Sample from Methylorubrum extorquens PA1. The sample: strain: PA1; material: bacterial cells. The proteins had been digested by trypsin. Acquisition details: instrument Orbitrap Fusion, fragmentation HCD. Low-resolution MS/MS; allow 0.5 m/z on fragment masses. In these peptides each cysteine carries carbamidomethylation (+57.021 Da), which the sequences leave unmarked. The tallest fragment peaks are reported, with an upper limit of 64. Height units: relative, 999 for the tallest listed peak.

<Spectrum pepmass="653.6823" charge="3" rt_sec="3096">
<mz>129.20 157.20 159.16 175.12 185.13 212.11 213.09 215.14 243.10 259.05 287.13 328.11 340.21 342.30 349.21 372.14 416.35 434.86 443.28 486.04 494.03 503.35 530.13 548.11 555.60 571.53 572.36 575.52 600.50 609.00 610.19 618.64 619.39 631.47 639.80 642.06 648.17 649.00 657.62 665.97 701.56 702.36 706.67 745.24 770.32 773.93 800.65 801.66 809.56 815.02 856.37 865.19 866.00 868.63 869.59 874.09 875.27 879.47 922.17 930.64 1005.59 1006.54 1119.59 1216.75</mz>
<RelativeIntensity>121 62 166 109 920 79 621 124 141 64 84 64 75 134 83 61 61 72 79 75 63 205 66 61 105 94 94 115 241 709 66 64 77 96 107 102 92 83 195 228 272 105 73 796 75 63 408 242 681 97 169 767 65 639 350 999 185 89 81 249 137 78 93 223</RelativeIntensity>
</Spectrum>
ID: VLEESANPNHPLLEQLR - 0.99
Modifications: none | Molecular formula: C85H139N25O28 | Error: +1.5 ppm | Explained intensity: 68% | Bonds covered: 12 of 16 | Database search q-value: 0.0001 | Protein match: Polyphosphate kinase (ppk, A0A1S1P539) | Protein's organism: Methylorubrum extorquens
Peaks accounted for:
- y1, 175.12
- y3, 416.35
- y7, 868.63
- y7 2+, 434.86
- y8, 1005.59
- y8 2+, 503.35
- y9, 1119.59
- y10, 1216.75
- y10 2+, 609.00
- y11 2+, 665.97
- y12 2+, 701.56
- y13 2+, 745.24
- y14 2+, 809.56
- y15 2+, 874.09
- y16 2+, 930.64
- b2, 213.09
- b3, 342.30
- y1-H2O, 157.20
- y14-H2O 2+, 800.65
- y15-H2O 2+, 865.19
- a2, 185.13
- a4, 443.28
- y7 isotope, 869.59
- y8 isotope, 1006.54